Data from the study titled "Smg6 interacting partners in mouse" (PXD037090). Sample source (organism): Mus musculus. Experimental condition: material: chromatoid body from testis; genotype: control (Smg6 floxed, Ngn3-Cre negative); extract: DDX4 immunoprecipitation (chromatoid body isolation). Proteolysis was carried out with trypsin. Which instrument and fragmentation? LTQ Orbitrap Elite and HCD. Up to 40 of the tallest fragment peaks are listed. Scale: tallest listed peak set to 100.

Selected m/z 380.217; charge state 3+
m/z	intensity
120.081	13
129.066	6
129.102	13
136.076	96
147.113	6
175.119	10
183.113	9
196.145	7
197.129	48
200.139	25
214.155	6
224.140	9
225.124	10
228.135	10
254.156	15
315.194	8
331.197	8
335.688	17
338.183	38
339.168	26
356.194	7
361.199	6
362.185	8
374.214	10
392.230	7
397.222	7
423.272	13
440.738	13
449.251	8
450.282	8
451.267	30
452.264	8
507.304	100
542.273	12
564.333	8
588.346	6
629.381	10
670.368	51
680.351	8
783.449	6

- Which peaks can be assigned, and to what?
  120.081 imm. F, 129.102 y1-H2O, 136.076 imm. Y, 147.113 y1, 200.139 internal-LN-CO, 214.155 a2, 224.140 b2-H2O, 225.124 b2-NH3, 228.135 internal-LN, 254.156 y4²⁺, 335.688 y5²⁺, 338.183 b3-H2O, 339.168 b3-NH3, 356.194 b3, 361.199 internal-GFR, 374.214 p-H2O³⁺, 392.230 y6²⁺, 440.738 y7-NH3²⁺, 449.251 y7²⁺, 450.282 y3, 451.267 b4-H2O, 507.304 y4, 670.368 y5, 783.449 y6

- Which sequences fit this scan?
  QLNLYGFRK (prob. 99%)

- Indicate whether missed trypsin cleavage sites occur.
  n = 1; after R8.